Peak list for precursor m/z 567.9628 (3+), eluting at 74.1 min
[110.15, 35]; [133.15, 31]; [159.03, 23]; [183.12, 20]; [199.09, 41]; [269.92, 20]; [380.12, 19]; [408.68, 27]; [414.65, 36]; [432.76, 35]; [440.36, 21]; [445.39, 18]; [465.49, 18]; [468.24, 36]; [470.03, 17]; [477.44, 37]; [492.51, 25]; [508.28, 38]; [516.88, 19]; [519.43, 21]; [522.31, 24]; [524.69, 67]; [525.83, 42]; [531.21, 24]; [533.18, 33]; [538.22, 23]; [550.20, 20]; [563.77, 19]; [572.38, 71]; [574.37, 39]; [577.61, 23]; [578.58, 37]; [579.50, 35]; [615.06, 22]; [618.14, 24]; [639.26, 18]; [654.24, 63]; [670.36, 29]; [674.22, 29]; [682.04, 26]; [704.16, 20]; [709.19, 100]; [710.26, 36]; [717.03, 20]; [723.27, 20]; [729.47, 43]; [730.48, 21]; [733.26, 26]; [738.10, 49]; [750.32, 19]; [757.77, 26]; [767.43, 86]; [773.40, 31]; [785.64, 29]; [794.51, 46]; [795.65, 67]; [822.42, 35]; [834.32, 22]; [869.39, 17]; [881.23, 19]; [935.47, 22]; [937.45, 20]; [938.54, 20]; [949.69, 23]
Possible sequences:
  IPEQSVLLLHAC(cam)AHN (99%)
Elemental formula: C74H120N22O22S
Matched intensity: 39%
Bonds covered: 10 of 14
Protein match: Aspartate aminotransferase, mitochondrial (GOT2, P00505)
Location: 201-215
Measured neutral mass: 1700.867 Da
Cleavage: one end was not made by the enzyme
Stretches of unproven order: I1-E3, A11-A13
Explained peaks: {"110.15": "H immonium", "133.15": "y1+", "183.12": "a2+", "269.92": "y2+", "468.24": "b4+ or y8++", "524.69": "y9++", "538.22": "b5-NH3+", "572.38": "y5+", "574.37": "y10++", "618.14": "y11++", "654.24": "b6+", "682.04": "y12++", "709.19": "y6+", "710.26": "y6+ M+1", "717.03": "b13++", "767.43": "b7+", "785.64": "b14++", "822.42": "y7+", "935.47": "y8+"}

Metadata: Sample organism: Homo sapiens. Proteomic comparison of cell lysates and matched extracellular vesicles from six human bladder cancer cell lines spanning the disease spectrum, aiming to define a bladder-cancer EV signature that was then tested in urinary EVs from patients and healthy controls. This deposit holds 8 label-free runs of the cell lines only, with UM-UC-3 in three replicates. Cleaved with trypsin. These are HCD spectra acquired on Orbitrap Eclipse. Low-resolution MS/MS; allow 0.5 m/z on fragment masses.